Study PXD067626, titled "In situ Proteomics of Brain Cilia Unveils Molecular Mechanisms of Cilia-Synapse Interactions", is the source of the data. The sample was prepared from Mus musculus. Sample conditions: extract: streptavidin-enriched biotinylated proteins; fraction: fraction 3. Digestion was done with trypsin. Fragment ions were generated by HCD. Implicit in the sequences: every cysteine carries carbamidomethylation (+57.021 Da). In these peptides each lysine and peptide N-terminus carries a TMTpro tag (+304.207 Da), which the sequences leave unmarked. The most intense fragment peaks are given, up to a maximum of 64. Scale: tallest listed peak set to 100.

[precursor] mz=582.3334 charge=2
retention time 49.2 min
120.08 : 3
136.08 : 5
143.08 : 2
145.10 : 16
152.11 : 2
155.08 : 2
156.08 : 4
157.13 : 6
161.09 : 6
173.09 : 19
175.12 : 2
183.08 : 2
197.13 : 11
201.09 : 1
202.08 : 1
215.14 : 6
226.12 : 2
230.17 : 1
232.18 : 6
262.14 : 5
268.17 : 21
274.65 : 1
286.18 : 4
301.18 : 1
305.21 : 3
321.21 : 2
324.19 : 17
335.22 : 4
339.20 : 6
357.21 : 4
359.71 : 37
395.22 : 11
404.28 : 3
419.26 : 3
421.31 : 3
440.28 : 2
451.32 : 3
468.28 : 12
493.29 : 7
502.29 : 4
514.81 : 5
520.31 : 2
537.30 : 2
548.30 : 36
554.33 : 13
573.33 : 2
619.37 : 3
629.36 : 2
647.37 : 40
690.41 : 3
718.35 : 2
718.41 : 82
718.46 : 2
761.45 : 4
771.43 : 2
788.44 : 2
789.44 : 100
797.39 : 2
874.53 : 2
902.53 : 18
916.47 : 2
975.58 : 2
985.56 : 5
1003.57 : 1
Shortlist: {"NEVAALTAA": 0.99}
Chemical formula: C44[13C]7H87N11[15N]2O17
Monoisotopic mass: 1162.6518 Da
Mass error: +0.3 ppm
Intensity explained: 70%
Cleavages seen: 7 of 8
Protein match: ATP synthase F(1) complex subunit gamma, mitochondrial (Atp5f1c, Q91VR2)
Location: 116-124
Organism: Mus musculus
Termini: one end was not made by the enzyme
Order not shown by the fragments: none
What each peak is:
120.08 : 3 [?]
136.08 : 5 [?]
143.08 : 2 [y2-H2O]
145.10 : 16 [int(TA-CO)]
152.11 : 2 [?]
155.08 : 2 [int(TA-H2O)]
156.08 : 4 [?]
157.13 : 6 [?]
161.09 : 6 [y2]
173.09 : 19 [int(TA)]
175.12 : 2 [?]
183.08 : 2 [?]
197.13 : 11 [int(LT-H2O)]
201.09 : 1 [?]
202.08 : 1 [?]
215.14 : 6 [int(LT)]
226.12 : 2 [?]
230.17 : 1 [?]
232.18 : 6 [?]
262.14 : 5 [y3]
268.17 : 21 [int(ALT-H2O)]
274.65 : 1 [?]
286.18 : 4 [int(ALT)]
301.18 : 1 [?]
305.21 : 3 [tag ion]
321.21 : 2 [?]
324.19 : 17 [?]
335.22 : 4 [?]
339.20 : 6 [?]
357.21 : 4 [y4-H2O]
359.71 : 37 [?]
395.22 : 11 [?]
404.28 : 3 [?]
419.26 : 3 [b1]
421.31 : 3 [?]
440.28 : 2 [?]
451.32 : 3 [?]
468.28 : 12 [?]
493.29 : 7 [?]
502.29 : 4 [?]
514.81 : 5 [?]
520.31 : 2 [a2]
537.30 : 2 [?]
548.30 : 36 [b2]
554.33 : 13 [?]
573.33 : 2 [parent-H2O++]
619.37 : 3 [a3]
629.36 : 2 [b3-H2O]
647.37 : 40 [b3]
690.41 : 3 [a4]
718.35 : 2 [?]
718.41 : 82 [b4]
718.46 : 2 [?]
761.45 : 4 [a5]
771.43 : 2 [b5-H2O]
788.44 : 2 [?]
789.44 : 100 [b5]
797.39 : 2 [?]
874.53 : 2 [a6]
902.53 : 18 [b6]
916.47 : 2 [?]
975.58 : 2 [a7]
985.56 : 5 [b7-H2O]
1003.57 : 1 [b7]